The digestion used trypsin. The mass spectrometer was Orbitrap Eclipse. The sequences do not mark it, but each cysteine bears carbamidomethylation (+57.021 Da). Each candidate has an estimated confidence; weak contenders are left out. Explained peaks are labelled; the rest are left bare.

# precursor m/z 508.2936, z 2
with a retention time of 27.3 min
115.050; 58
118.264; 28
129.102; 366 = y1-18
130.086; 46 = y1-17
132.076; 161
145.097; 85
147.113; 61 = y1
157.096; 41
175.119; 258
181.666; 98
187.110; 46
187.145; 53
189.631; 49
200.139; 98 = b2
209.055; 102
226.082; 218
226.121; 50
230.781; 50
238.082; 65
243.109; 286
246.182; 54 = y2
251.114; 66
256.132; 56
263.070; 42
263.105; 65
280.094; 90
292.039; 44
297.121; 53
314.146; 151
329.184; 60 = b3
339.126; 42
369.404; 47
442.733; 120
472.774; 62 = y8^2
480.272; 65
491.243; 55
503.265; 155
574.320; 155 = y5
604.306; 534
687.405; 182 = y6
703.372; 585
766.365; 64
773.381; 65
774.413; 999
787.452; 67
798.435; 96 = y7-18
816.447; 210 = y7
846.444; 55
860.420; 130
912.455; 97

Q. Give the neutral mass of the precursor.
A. Multiplying (m/z − 1.00728) by 2 gives a neutral mass of 1014.573 Da.

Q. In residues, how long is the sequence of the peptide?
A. 9 residues long.

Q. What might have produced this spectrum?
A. AKELAEQVK (confidence 99%)
Likely co-fragmented peptide: NQAVTNVDR [z=2] - 175.119 (y1), 243.109 (b2), 314.146 (b3), 604.306 (y5), 703.372 (y6), 774.413 (y7)